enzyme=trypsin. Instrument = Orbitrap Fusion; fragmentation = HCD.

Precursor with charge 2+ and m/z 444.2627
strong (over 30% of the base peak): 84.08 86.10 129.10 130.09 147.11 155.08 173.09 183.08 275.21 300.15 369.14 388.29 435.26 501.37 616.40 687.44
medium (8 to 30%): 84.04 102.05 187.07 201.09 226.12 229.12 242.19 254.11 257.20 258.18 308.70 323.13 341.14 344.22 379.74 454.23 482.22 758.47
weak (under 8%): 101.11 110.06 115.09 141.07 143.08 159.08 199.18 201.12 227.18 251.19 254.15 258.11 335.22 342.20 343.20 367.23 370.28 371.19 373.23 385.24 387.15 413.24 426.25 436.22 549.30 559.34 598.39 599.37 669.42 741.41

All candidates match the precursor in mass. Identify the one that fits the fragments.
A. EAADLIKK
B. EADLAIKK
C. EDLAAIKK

EAADLIKK, option A. Matched b and y ions stand at 14 for A, 9 for B and 6 for C.

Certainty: 0.99
Peak identities: 147.11 -> y1, 275.21 -> y2, 388.29 -> y3, 501.37 -> y4, 251.19 -> y4^2+, 616.40 -> y5, 308.70 -> y5^2+, 687.44 -> y6, 344.22 -> y6^2+, 758.47 -> y7, 379.74 -> y7^2+, 201.09 -> b2, 387.15 -> b4, 741.41 -> b7, 129.10 -> y1-H2O, 130.09 -> y1-NH3, 257.20 -> y2-H2O, 258.18 -> y2-NH3, 370.28 -> y3-H2O, 598.39 -> y5-H2O, 599.37 -> y5-NH3, 669.42 -> y6-H2O, 335.22 -> y6-H2O^2+, 183.08 -> b2-H2O, 254.11 -> b3-H2O, 369.14 -> b4-H2O, 482.22 -> b5-H2O, 102.05 -> a1, 173.09 -> a2, 435.26 -> p-H2O^2+, 115.09 -> internal AA-CO, 143.08 -> internal AA, 159.08 -> internal AD-CO, 187.07 -> internal AD, 199.18 -> internal LI-CO, 201.12 -> internal DL-CO, 227.18 -> internal LI, 229.12 -> internal DL, 242.19 -> internal IK, 258.11 -> internal AAD, 300.15 -> internal ADL, 342.20 -> internal DLI, 371.19 -> internal AADL, 413.24 -> internal ADLI, 84.04 -> imm. E-H2O, 84.08 -> imm. K-NH3, 86.10 -> imm. L/I, 101.11 -> imm. K